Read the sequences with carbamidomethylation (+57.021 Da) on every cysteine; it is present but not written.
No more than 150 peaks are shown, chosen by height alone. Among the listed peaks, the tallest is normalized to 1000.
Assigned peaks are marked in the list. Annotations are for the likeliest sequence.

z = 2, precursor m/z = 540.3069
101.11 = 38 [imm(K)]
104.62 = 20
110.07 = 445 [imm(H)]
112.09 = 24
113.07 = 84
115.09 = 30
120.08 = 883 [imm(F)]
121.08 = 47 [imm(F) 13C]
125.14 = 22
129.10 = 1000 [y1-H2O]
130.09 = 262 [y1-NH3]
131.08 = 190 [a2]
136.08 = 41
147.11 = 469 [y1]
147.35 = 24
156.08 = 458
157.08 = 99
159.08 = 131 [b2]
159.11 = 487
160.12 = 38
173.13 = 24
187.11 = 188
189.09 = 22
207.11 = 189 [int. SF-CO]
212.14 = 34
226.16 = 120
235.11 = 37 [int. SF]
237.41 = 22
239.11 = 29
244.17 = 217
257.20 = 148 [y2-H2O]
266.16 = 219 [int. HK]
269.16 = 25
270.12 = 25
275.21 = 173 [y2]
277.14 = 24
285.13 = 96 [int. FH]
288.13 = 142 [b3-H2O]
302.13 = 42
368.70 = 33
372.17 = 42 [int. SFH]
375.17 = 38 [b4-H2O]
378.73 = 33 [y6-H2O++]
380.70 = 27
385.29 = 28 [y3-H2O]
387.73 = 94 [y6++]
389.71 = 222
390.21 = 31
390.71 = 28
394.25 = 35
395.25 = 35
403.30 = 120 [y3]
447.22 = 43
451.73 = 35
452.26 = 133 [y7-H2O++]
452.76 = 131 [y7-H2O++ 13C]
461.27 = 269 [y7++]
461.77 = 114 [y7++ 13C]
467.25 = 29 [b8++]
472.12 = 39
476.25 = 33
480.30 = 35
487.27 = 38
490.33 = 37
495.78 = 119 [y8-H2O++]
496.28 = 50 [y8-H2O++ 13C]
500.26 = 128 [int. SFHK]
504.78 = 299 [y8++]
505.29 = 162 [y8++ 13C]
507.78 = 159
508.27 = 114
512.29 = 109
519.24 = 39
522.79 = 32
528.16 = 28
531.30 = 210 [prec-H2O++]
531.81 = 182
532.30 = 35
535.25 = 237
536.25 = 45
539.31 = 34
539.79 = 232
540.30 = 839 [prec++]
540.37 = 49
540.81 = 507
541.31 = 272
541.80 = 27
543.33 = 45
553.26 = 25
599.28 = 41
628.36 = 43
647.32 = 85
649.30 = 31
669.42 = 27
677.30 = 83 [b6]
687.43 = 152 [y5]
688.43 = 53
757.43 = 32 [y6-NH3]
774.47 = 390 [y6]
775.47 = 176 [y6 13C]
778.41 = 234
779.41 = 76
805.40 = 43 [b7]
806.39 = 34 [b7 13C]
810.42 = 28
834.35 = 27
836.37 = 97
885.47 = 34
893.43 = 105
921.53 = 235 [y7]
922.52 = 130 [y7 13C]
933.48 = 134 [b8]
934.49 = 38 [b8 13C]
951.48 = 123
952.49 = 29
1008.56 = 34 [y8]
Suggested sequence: ASFSFHKKK
ID confidence: near certain, 99%
PTMs: none; Chemical formula: C51H78N14O12; Precursor mass error: +6.4 ppm; Matched intensity: 60%; Backbone bonds with an ion: 7 of 8; From protein: Serine/threonine-protein kinase haspin (HASPIN, Q8TF76); Residues: 386-394; Taxon: Homo sapiens; Order not fixed by the main ion series: F5-H6

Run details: organism=Homo sapiens. Sample conditions: strain: SUP-B15; material: cells; extract: HLA class I bound peptides (immunoprecipitation); method: Q Exactive. Fragmentation was done with HCD.